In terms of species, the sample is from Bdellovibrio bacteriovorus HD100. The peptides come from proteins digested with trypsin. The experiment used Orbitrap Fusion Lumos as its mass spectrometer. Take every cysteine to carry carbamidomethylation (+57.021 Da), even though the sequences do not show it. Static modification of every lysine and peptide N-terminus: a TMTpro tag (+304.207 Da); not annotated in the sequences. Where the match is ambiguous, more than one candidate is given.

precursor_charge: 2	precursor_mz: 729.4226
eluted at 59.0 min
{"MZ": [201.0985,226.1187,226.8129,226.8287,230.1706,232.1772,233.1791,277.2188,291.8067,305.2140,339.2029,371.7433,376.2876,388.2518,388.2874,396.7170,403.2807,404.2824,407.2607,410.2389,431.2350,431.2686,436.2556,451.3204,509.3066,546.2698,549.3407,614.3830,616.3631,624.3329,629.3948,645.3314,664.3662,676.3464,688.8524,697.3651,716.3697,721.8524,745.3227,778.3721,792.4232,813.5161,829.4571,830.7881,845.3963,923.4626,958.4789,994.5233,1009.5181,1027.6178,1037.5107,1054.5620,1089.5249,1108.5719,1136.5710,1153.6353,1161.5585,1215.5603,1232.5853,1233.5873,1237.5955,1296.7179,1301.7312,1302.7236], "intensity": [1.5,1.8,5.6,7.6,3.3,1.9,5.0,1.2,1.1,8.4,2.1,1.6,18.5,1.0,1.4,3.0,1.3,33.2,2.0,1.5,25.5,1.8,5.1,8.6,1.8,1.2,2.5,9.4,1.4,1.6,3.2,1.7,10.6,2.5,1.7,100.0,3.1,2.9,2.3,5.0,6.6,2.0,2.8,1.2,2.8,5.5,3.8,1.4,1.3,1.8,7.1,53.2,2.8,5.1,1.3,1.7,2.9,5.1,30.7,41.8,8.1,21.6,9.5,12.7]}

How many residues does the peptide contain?
A total of 11 residues.

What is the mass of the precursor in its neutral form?
1456.831 Da [(m/z − 1.00728) × 2].

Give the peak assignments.
y4 431.2350; y5 546.2698; y6 645.3314; y7 716.3697; y8 829.4571; y10 1054.5620; b1 404.2824; b3 629.3948; b5 813.5161; b7 1027.6178; a1 376.2876; internal-PQL 339.2029; internal-PQLA 410.2389; internal-PQLAV 509.3066; internal-PQLAVD 624.3329; intact tag 305.2140

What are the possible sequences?
VPQLAVDAQGR - 0.99
Probable second peptide in the scan: MLDAGMNVM[Oxidation]R, charge 2, m/z 729.36; its peaks: b2 549.3407; b3 664.3662; b5 792.4232; b6 923.4626; b7 1037.5107; b8 1136.5710